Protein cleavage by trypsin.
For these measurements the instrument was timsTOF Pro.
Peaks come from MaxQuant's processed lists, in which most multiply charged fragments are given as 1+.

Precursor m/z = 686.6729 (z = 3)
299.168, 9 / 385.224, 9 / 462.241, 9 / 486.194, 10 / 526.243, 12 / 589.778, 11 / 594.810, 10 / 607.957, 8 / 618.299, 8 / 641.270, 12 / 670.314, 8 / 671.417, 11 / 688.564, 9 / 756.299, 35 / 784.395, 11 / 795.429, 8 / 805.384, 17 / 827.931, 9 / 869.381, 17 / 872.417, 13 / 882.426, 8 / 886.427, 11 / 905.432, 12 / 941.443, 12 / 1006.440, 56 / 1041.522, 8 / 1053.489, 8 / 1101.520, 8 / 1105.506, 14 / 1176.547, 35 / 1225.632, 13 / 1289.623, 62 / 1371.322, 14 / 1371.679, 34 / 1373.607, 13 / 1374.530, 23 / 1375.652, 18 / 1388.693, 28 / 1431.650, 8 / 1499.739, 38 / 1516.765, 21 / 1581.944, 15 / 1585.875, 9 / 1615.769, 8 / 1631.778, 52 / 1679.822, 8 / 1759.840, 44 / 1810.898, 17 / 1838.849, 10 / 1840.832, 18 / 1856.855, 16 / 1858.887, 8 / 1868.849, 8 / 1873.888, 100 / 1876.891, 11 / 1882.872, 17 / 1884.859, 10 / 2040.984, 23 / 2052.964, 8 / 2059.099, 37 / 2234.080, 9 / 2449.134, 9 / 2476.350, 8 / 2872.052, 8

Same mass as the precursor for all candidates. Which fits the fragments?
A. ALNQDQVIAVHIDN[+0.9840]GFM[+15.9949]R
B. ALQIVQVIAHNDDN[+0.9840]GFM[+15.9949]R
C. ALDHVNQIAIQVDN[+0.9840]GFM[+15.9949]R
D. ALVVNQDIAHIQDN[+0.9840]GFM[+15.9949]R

The answer is A.

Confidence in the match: near certain, 99%
Ions assigned: 299.168: b3; 462.241: y4-CH4SO; 486.194: internal NQDQ; 526.243: y4; 641.270: y5; 670.314: b6; 756.299: y6; 805.384: y7-CH4SO; 869.381: y7; 1006.440: y8; 1105.506: y9; 1176.547: y10; 1225.632: y11-CH4SO; 1289.623: y11; 1371.679: y12-NH3; 1388.693: y12; 1499.739: y13-NH3; 1516.765: y13; 1631.778: y14; 1759.840: y15; 1856.855: y16-NH3; 1873.888: y16